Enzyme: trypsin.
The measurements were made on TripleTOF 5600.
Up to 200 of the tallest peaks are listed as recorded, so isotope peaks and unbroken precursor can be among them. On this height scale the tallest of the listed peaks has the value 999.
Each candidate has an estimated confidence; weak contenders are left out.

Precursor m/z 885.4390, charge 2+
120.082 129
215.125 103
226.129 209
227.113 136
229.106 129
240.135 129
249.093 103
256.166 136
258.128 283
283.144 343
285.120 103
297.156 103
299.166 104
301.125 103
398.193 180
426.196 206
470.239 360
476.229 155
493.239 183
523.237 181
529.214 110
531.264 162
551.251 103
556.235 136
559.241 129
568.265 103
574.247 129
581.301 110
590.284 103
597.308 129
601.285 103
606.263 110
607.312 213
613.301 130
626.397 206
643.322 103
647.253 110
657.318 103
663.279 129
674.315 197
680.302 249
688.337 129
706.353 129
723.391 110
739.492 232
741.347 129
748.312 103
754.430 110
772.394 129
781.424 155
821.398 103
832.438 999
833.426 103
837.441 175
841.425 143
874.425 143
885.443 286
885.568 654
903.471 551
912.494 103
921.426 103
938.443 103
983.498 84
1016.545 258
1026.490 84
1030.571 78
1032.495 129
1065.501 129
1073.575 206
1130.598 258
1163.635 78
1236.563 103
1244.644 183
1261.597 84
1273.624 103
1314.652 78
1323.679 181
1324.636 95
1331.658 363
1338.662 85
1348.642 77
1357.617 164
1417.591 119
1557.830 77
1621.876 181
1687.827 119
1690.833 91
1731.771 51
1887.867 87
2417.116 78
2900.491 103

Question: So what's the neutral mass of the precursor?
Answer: 1768.863 Da, from (m/z − 1.00728) × 2.

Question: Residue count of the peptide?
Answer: It contains 17 residues.

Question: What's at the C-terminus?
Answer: R, arginine.

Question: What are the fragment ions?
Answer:
- y5, 607.312
- y8, 832.438
- y9, 903.471
- y10, 1016.545
- y11, 1073.575
- y12, 1130.598
- y13, 1244.644
- y14, 1331.658
- b9, 938.443
- y4-H2O, 476.229
- y14-NH3, 1314.652
- b9-NH3, 921.426
- a2, 283.144
- int APGA, 297.156
- imm F, 120.082

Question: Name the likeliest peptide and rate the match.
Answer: YFQSNGGLAPGAIMSTR
Match confidence: confident, 99%

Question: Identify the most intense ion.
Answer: The peak at m/z 832.438 belongs to y8, i.e. the last 8 residues (PGAIMSTR), charge 1+.